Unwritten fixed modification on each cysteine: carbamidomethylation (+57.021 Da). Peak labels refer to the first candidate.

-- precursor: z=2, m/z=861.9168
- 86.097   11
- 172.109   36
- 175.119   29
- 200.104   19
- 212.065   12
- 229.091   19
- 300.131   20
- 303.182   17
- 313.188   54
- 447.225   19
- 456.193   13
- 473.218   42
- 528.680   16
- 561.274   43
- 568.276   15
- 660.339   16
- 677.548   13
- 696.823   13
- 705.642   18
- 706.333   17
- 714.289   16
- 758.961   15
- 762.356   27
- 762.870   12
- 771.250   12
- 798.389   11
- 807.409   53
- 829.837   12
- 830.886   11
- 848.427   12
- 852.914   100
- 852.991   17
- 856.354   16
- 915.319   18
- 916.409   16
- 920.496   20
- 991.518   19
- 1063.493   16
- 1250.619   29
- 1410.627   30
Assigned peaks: {"immonium L/I": 86.097, "a2": 172.109, "y1": 175.119, "b2": 200.104, "y2": 303.182, "b3": 313.188, "y4": 447.225, "b4-17": 456.193, "b4": 473.218, "y5": 561.274, "y6": 660.339, "y13-18^2": 696.823, "b7-18": 714.289, "y14^2": 762.356, "y7": 807.409, "precursor-18^2": 852.914, "b9": 916.409, "y8": 920.496, "y9": 991.518, "b10": 1063.493, "y12": 1250.619, "y13": 1410.627}
Putative peptide: QAICGSDALFVNGSQR
Match confidence: very high, 99%
Modifications: only the fixed ones
Error: +2.0 ppm
Cleavages seen: 11 of 15
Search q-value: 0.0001
Stretches of unproven order: Q1-A2, G5-D7, G13-S14

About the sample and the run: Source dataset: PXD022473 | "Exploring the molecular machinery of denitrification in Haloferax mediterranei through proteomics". Sample: Haloferax mediterranei ATCC 33500. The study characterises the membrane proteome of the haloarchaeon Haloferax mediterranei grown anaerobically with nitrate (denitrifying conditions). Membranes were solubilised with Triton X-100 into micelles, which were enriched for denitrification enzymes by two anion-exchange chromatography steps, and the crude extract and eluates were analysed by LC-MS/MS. Conditions of this sample: strain: R-4 (ATCC 33500); material: membrane fraction (detergent micelles); genotype: wild type; treatment: anaerobic with 50 mM nitrate (denitrifying); time: 6 days anaerobic incubation; medium: 20% salt water with 0.5% yeast extract; extract: Triton X-100 solubilised membrane proteins; method: reversed-phase peptide LC, positive ESI QTOF, Auto MS/MS. Digestion enzyme: trypsin. The spectra were recorded with CID fragmentation.